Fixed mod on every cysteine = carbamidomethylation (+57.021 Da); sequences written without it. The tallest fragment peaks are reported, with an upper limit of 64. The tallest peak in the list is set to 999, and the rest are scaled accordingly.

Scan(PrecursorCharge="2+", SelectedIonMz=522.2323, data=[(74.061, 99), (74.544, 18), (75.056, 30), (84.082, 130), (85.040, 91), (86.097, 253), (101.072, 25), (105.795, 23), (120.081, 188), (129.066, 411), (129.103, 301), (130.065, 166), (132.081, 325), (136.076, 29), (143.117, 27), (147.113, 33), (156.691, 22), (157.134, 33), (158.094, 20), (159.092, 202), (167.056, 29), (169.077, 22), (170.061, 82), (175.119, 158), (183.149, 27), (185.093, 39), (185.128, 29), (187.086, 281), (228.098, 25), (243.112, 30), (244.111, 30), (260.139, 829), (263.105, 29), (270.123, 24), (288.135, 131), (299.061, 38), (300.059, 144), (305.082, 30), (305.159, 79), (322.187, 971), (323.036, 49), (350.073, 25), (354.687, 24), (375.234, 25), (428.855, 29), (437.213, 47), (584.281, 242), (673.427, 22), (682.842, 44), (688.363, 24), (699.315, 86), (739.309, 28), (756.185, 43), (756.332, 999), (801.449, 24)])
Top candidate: TWGDFDFR, 99%
Calculated mass: 1042.4508 Da
Mass error: -0.8 ppm
Explained intensity: 58%
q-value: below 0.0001
Protein match: Aconitate hydratase, mitochondrial (BJF96_g2573, A0A2J8ELW4)
Position in protein: 353-360
Measured neutral mass: 1042.450 Da
Order not fixed by the main ion series: T1-W2
Identified fragments: 74.061: a1; 120.081: imm. F; 158.094: y1-NH3; 159.092: imm. W; 175.119: y1; 260.139: a2; 263.105: internal DF; 270.123: b2-H2O; 288.135: b2; 305.159: y2-NH3; 322.187: y2; 437.213: y3; 584.281: y4; 699.315: y5; 739.309: y6-NH3; 756.332: y6

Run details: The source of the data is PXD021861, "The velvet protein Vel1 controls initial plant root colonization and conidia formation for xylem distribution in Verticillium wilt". In terms of species, the sample is from Verticillium dahliae JR2. Experimental condition: strain: JR2; material: mycelium; medium: potato dextrose medium; time: 72 h growth; extract: GFP-Trap affinity pull-down. For digestion, trypsin was used. Data were collected on Q Exactive HF. Note that fragments of known charge are reported as if singly charged.